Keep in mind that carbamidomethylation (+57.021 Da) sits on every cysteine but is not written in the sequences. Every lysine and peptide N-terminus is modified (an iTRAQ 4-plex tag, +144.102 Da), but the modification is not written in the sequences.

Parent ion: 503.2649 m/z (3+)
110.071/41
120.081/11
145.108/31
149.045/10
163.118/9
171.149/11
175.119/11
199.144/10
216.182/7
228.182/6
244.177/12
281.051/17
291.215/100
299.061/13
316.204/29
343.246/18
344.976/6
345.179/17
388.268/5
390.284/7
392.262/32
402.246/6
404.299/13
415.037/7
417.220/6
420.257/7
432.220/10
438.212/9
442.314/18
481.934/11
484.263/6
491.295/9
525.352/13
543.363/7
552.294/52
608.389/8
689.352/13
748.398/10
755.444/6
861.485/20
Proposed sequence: VVVTM(ox)EHCTK
Confidence: 99%
PTMs: oxidation on M5 | Chemical formula: C58[13C]6H110N16[15N]2O19S2 | Monoisotopic mass: 1506.7778 Da | Explained intensity: 63% | Backbone bonds with an ion: 8 of 9 | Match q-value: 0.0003 | Neutral mass: 1506.773 Da | Order not shown by the fragments: M5-E6
Fragment annotation: 110.071 H immonium, 145.108 tag ion, 171.149 int VV-CO, 199.144 int VV, 216.182 a1, 244.177 b1, 291.215 y1, 343.246 b2, 345.179 y4^2, 392.262 y2, 442.314 b3, 481.934 precursor-CH4SO^3, 525.352 b4-H2O, 543.363 b4, 552.294 y3, 689.352 y4, 755.444 b6-CH4SO

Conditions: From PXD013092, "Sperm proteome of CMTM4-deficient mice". The sample comes from Mus musculus. Experimental condition: material: sperm; itraq mix: Cmtm4 knockout and wild type. Protein cleavage by trypsin. Run on Q Exactive.